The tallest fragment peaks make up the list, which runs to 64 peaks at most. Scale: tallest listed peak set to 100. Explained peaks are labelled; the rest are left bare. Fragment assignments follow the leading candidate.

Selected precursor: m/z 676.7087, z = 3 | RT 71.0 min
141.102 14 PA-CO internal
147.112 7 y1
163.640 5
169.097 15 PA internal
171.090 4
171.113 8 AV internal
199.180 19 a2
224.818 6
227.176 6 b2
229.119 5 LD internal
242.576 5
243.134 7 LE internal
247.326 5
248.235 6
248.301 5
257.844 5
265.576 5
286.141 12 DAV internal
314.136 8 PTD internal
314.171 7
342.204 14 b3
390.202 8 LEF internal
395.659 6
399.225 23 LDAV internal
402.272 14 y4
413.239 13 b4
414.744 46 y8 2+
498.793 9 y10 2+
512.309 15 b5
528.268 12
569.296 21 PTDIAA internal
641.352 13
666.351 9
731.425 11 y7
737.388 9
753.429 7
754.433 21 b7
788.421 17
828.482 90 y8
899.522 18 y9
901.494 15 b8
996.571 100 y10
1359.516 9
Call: LLDAVLEFMPAPTDIAAIK - 99%
Mods: none | Chemical formula: C94H154N20O27S | Calculated mass: 2027.1013 Da | Precursor mass error: +1.5 ppm | Share of listed intensity explained: 80% | Backbone bonds with an ion: 12 of 18 | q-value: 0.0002 | Protein: Elongation factor G (fusA, B0MHE9) | Neutral mass: 2027.104 Da | Order not shown by the fragments: L6-E7, T13-I15, A16-I18

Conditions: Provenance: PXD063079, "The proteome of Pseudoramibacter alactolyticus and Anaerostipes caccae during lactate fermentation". Organisms in this study: Anaerostipes caccae and Pseudoramibacter alactolyticus. Recorded for this sample: material: cells; time: mid-exponential phase. Cleaved with trypsin. Run on Q Exactive, fragmented with HCD.